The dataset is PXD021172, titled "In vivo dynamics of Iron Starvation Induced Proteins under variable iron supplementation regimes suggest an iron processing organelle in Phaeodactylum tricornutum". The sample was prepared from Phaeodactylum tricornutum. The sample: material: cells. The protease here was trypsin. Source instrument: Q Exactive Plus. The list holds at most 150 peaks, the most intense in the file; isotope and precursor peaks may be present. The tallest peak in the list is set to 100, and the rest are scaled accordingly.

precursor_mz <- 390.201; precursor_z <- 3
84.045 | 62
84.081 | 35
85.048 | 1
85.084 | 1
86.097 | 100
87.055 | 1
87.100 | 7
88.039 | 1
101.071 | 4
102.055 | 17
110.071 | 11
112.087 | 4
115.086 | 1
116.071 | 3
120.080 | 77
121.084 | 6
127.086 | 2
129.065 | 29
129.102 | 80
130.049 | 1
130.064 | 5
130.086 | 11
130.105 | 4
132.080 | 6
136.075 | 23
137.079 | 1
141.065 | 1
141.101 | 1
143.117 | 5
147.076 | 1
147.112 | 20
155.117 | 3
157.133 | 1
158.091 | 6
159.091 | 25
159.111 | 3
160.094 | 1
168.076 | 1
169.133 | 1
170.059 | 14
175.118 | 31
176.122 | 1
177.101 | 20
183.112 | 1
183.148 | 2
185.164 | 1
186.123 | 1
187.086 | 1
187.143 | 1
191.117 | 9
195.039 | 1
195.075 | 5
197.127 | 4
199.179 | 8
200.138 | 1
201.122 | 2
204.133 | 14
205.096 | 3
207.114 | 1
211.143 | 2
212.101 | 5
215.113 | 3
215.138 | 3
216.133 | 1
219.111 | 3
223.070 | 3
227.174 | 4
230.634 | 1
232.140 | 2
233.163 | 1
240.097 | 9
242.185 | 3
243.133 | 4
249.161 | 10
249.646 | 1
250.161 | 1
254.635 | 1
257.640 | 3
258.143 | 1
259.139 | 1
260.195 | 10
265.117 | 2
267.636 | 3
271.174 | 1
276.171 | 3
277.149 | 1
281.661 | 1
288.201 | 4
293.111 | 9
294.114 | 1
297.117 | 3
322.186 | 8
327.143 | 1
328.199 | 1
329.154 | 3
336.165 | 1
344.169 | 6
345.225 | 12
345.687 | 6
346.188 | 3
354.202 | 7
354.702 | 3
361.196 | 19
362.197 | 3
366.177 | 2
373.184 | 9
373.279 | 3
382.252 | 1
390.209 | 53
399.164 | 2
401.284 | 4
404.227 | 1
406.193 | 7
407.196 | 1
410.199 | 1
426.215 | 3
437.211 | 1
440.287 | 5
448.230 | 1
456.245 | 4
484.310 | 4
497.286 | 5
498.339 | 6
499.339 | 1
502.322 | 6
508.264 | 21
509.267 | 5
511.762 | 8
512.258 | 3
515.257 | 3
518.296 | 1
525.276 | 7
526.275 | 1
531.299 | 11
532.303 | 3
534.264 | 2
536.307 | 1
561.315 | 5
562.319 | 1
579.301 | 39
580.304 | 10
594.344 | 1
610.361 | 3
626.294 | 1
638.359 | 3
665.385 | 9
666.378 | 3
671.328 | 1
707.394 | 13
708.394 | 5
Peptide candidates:
- EQGFKAFWR (confidence 0.99)
Calculated mass: 1167.5825 Da | Share of listed intensity explained: 38% | Bonds covered: 6 of 8 | Protein: ADP/ATP translocase (PTTT1_LOCUS19544, A0A8J9X2W8) | Precursor neutral mass: 1167.581 Da | Order not fixed by the main ion series: E1-Q2, G3-F4
Assigned peaks:
  84.045 imm E-H2O
  84.081 imm K-NH3
  85.048 imm E-H2O 13C
  85.084 imm K-NH3 13C
  101.071 imm Q
  102.055 a1
  112.087 imm R-NH3
  120.080 imm F
  121.084 imm F 13C
  158.091 y1-NH3
  159.091 imm W
  160.094 imm W 13C
  175.118 y1
  176.122 y1 13C
  240.097 b2-H2O
  254.635 y3^2
  297.117 b3-H2O
  344.169 y2-NH3
  345.687 y5-NH3^2
  346.188 y5-NH3^2 13C
  354.202 y5^2
  354.702 y5^2 13C
  361.196 y2
  362.197 y2 13C
  404.227 int. GFKA
  456.245 y7^2
  508.264 y3
  509.267 y3 13C
  511.762 y8-NH3^2
  579.301 y4
  580.304 y4 13C
  707.394 y5
  708.394 y5 13C